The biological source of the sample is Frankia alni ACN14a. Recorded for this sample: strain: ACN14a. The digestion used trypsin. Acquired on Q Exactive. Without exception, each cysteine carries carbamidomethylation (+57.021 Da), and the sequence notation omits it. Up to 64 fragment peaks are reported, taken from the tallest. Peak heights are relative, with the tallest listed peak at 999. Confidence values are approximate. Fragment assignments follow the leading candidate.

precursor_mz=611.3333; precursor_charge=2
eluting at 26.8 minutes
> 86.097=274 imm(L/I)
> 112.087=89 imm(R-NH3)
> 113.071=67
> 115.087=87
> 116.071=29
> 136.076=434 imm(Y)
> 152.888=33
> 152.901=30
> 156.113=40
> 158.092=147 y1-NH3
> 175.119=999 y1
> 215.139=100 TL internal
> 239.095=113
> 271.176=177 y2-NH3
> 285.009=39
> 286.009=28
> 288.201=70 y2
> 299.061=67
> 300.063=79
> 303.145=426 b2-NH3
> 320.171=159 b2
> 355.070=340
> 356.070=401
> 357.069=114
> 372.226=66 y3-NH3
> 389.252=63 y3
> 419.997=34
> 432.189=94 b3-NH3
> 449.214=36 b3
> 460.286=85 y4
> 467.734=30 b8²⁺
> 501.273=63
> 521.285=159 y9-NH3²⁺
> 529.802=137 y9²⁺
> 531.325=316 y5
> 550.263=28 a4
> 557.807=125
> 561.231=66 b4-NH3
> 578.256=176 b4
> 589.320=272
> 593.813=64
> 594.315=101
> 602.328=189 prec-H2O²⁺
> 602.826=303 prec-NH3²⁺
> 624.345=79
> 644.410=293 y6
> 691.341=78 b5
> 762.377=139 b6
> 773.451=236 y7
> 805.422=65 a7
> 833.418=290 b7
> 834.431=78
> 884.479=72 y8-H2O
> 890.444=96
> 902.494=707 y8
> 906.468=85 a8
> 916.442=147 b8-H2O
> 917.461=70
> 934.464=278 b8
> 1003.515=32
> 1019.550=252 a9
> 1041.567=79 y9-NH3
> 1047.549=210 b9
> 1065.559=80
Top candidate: YREEIAATLR
Posterior probability: 99%
Not ruled out: none
Mods: none; Molecular formula: C53H88N16O17; Matched intensity: 75%; Bond coverage: 9 of 9; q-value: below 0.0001; Protein match: Large ribosomal subunit protein uL5 (rplE, Q0RRQ9); Location: 22-31; Species: Frankia alni; Neutral mass: 1220.652 Da; Stretches of unproven order: none